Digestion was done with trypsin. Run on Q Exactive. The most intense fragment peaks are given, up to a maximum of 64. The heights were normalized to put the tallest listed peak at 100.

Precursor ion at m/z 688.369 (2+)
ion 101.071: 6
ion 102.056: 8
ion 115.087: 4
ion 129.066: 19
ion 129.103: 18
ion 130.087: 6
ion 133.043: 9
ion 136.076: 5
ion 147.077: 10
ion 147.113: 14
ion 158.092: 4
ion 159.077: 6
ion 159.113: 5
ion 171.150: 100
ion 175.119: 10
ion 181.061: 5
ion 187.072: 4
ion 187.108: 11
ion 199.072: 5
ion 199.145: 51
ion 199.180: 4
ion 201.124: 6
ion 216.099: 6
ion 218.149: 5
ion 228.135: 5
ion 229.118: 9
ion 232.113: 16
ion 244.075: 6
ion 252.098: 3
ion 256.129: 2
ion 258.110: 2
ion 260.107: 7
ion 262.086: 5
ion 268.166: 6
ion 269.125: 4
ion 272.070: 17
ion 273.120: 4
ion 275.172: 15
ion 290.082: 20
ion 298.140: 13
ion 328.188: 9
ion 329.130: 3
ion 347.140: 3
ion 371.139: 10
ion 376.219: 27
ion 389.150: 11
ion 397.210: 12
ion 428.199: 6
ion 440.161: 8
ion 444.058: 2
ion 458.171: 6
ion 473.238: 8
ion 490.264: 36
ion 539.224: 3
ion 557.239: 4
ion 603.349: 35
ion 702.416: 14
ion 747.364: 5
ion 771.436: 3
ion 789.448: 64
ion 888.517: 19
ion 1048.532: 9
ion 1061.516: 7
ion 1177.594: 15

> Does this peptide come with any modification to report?
Reportable modification: yes; carbamidomethylation on C4.

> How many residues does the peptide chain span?
Its length is 13 residues.

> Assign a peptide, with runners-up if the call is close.
VVEC[+57.0215]VSVINTGAK
Confidence: confident, 99%
Alternatives: none found

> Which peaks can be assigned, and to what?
{"y1": 147.113, "y2": 218.149, "y3": 275.172, "y4": 376.219, "y5": 490.264, "y6": 603.349, "y7": 702.416, "y8": 789.448, "y9": 888.517, "y11": 1177.594, "b2": 199.145, "b3": 328.188, "y1-18": 129.103, "y1-17": 130.087, "y2-17": 201.124, "y5-17": 473.238, "y8-18": 771.436, "a2": 171.150, "int GA-28": 101.071, "int GA": 129.066, "int TG": 159.077, "int VS-28": 159.113, "int VS": 187.108, "int NT": 216.099, "int IN": 228.135, "int VE": 229.118, "int C[+57.0215]V-28": 232.113, "int C[+57.0215]V": 260.107, "int EC[+57.0215]-28": 262.086, "int EC[+57.0215]-18": 272.070, "int NTG": 273.120, "int EC[+57.0215]": 290.082, "int C[+57.0215]VS-18": 329.130, "int C[+57.0215]VS": 347.140, "int VEC[+57.0215]-18": 371.139, "int VEC[+57.0215]": 389.150, "immonium E": 102.056, "immonium C(cam)": 133.043}

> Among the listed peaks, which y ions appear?
y1, y2, y3, y4, y5, y6, y7, y8, y9 and y11.

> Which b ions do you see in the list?
b2 and b3.

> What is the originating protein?
DNA topoisomerase (ATP-hydrolyzing) (FUT82_15200, A0AAE6IVP2, Treponema phagedenis), residues 88 to 100; the same sequence is also encoded elsewhere (other genes: 2).

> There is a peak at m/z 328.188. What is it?
It is b3 at m/z 328.188: the first 3 residues (VVE), charge 1+.